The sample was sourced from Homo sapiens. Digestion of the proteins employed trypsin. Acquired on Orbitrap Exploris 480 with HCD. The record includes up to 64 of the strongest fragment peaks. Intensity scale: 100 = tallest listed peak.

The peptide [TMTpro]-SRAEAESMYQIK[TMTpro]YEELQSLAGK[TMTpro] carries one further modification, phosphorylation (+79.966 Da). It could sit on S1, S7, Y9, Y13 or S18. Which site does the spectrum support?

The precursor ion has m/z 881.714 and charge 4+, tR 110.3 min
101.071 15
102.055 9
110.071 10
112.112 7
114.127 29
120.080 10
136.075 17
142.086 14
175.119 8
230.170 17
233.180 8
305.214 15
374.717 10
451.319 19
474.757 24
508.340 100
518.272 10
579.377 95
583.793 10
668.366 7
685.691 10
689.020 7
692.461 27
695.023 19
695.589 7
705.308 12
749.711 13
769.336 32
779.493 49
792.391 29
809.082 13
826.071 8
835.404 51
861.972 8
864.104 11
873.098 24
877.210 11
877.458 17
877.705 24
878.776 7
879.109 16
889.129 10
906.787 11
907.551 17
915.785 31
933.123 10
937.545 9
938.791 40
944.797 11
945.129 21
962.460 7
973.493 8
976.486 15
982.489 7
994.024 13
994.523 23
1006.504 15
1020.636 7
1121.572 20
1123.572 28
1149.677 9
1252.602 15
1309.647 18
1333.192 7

Site assignment: Y9 ([TMTpro]-SRAEAESMY[Phospho]QIK[TMTpro]YEELQSLAGK[TMTpro]). Ion(s) b7 2+ at 518.272 and b8 2+ at 583.793: match for Y9, no match for S7. Placement on Y9 fits b12 3+ at 695.023, b9 2+ at 705.308 and b10 2+ at 769.336; placement on Y13 does not. Checked against b4 2+ at 374.717, b6 2+ at 474.757 and b8 2+ at 583.793: Y9 fits, no fit for S1.

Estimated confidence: confident
What each peak is:
Imm-Q 101.071
Imm-E 102.055
Imm-Y 136.075
cleaved tag 305.214
b4 2+ 374.717
y1 451.319
b6 2+ 474.757
y2 508.340
b7 2+ 518.272
y3 579.377
b8 2+ 583.793
y4 692.461
b12 3+ 695.023
b9 2+ 705.308
b10 2+ 769.336
y5 779.493
b14 3+ 792.391
b15 3+ 835.404
b16 3+ 873.098
precursor-H2O 4+ 877.210
precursor-NH3 4+ 877.458
precursor-NH3 4+ M+1 877.705
y6 907.551
b17 3+ 915.785
y11 2+ 937.545
b18 3+ 944.797
b18 3+ M+1 945.129
b19 3+ 982.489
y7 1020.636
y8 1149.677
b15 2+ 1252.602